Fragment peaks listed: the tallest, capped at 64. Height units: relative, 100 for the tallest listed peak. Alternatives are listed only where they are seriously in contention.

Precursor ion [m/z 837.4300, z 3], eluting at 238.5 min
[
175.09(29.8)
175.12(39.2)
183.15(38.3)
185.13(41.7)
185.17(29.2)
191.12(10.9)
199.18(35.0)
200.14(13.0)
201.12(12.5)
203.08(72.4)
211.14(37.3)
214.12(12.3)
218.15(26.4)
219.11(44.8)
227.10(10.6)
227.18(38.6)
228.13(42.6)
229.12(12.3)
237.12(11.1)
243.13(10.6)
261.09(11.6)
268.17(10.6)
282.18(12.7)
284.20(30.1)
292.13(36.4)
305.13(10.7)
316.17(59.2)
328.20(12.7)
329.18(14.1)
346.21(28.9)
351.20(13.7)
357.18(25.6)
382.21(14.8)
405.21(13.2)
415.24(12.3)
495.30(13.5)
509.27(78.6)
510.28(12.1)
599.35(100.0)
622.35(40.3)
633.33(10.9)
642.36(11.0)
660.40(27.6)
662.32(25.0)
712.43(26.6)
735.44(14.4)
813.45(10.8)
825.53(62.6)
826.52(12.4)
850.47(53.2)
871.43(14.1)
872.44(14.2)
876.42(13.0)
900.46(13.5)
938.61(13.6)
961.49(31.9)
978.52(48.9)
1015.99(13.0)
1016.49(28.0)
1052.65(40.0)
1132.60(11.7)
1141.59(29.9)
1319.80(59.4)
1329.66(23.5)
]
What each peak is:
ion	m/z
a2	175.09
y2-H2O	200.14
y2-NH3	201.12
b2	203.08
y2	218.15
int(PLA)	282.18
b3	316.17
y3-H2O	328.20
y3-NH3	329.18
y3	346.21
int(NLE)	357.18
int(LYQ)	405.21
b4	415.24
y4	509.27
y5	622.35
int(PLASTY)	633.33
b6	642.36
y6	735.44
y7	850.47
b8	900.46
y8-NH3	961.49
y8	978.52
y9	1141.59
y11	1329.66
Best match: AMLVNLEEPLASTYQDILYQAK
Assignment confidence: 0.99
Lower-ranked matches: n/a
Modifications: none | Molecular formula: C113H180N26O36S | Theoretical neutral mass: 2509.2774 Da | Precursor mass error: -3.7 ppm | Share of listed intensity explained: 40% | Bond coverage: 14 of 21 | Measured neutral mass: 2509.268 Da | Stretches of unproven order: A1-M2, N5-L6, P9-A11, S12-T13, A21-K22

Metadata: The sample was prepared from Homo sapiens. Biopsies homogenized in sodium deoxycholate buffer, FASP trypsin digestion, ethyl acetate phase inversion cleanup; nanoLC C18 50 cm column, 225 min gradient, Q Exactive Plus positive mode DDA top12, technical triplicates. Dissociation method: HCD.